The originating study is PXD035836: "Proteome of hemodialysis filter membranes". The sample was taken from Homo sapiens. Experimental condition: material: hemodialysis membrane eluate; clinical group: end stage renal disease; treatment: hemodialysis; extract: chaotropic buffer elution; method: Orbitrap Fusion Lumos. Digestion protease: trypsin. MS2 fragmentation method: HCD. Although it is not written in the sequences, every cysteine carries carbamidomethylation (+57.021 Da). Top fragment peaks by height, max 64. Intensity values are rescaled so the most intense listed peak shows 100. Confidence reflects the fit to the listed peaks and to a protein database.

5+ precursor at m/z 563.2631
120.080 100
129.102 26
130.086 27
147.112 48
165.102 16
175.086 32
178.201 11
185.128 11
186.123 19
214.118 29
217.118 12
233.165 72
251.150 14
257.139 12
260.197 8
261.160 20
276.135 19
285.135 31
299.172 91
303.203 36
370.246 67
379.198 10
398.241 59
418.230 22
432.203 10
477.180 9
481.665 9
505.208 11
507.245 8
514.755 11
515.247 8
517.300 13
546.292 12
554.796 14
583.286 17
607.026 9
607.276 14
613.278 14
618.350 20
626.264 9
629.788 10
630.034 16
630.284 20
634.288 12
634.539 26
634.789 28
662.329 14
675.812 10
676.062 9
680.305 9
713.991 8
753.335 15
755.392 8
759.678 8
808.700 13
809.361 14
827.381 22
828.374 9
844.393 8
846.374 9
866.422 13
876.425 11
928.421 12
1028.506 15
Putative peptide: LFQFHFHW[Oxidation]GSTNEHGSEHTVDGVK
Assignment confidence: 0.80
Also possible: none close
Neutral mass: 2811.279 Da
What each peak is: imm. F 120.080, y1-18 129.102, y1-17 130.086, y1 147.112, a2 233.165, b2 261.160, y3 303.203, y4 418.230, y12^3 432.203, y10^2 514.755, y5 517.300, y11^2 583.286, y6 618.350, y19^3 713.991, y20^3 759.678, y21^3 808.700, y16^2 827.381, y17^2 928.421, y10 1028.506